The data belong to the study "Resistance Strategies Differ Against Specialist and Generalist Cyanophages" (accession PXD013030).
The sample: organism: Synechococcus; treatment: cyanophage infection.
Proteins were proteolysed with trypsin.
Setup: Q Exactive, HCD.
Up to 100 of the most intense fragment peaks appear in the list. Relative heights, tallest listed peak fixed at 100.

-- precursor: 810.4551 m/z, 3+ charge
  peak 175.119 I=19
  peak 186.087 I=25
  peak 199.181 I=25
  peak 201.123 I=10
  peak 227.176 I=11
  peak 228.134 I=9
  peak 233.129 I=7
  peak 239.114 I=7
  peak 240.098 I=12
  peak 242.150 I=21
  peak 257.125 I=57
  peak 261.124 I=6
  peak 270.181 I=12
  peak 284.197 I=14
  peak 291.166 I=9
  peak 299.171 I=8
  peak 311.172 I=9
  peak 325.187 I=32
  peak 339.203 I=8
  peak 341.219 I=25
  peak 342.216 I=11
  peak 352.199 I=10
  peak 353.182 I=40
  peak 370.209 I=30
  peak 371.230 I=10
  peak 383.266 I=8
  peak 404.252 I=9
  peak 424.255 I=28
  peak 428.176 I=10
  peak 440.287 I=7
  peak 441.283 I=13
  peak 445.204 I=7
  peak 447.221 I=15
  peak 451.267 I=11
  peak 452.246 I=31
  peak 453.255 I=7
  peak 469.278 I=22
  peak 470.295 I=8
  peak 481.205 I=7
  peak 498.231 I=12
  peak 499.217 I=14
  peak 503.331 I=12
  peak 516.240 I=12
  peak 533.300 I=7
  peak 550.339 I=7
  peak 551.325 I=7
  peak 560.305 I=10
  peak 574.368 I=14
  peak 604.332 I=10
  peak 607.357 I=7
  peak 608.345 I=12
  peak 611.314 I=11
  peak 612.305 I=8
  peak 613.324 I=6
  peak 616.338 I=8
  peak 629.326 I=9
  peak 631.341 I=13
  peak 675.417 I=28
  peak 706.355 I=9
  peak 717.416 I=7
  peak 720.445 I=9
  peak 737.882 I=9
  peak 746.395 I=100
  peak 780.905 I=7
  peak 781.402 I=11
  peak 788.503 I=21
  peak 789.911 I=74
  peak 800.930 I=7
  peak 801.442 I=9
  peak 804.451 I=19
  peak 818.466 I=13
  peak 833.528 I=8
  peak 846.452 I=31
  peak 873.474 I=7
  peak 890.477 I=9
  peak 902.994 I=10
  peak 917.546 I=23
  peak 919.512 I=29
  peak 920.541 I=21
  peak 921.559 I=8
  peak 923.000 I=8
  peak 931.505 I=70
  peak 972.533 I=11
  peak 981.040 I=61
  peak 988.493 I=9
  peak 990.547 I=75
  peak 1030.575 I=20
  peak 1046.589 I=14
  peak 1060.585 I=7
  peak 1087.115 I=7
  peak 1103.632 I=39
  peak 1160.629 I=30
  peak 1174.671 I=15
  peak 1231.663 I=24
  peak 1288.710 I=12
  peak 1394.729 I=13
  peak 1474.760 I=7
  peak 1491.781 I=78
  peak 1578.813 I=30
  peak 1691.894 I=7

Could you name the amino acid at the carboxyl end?
Residue: arginine (R).

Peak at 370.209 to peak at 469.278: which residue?
Observed difference: 99.069. Matching residue: valine (V). Residue mass: 99.068.

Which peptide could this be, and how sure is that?
  QGALVVGLLSPYANEELTASLKR (prob. 99%)

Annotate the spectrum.
y1 at 175.12, y4 at 503.33, y5 at 574.37, y6 at 675.42, y7 at 788.50, y8 at 917.55, y9 at 1046.59, y10 at 1160.63, y11 at 1231.66, y11^2 at 616.34, y12 at 1394.73, y13 at 1491.78, y13^2 at 746.40, y14 at 1578.81, y14^2 at 789.91, y15 at 1691.89, y15^2 at 846.45, y16^2 at 902.99, y17^2 at 931.51, y18^2 at 981.04, y19^2 at 1030.58, y20^2 at 1087.12, b2 at 186.09, b3 at 257.13, b4 at 370.21, b5 at 469.28, y13-NH3 at 1474.76, y13-NH3^2 at 737.88, y14-H2O^2 at 780.91, y14-NH3^2 at 781.40, y17-NH3^2 at 923.00, y18-NH3^2 at 972.53, b3-H2O at 239.11, b3-NH3 at 240.10, b4-H2O at 352.20, b4-NH3 at 353.18, b5-H2O at 451.27, b5-NH3 at 452.25, b6-H2O at 550.34, b6-NH3 at 551.33, b7-H2O at 607.36, b7-NH3 at 608.35, b8-H2O at 720.45, b9-H2O at 833.53, a4 at 342.22, a5 at 441.28, p-H2O^3 at 804.45, LL-CO internal at 199.18, LS internal at 201.12, LL internal at 227.18, PY-CO internal at 233.13, GAL internal at 242.15, PY internal at 261.12, VGL internal at 270.18, ALV internal at 284.20, GALV internal at 341.22, GLLS internal at 371.23, ALVV internal at 383.27

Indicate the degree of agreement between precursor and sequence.
Theory gives m/z 810.4515; the error is then +4.5 ppm.

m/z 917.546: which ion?
m/z 917.546, ion y8, the last 8 residues (ELTASLKR), charge 1+.

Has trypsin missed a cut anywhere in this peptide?
1 (after K22).

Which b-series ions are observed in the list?
b2, b3, b4 and b5.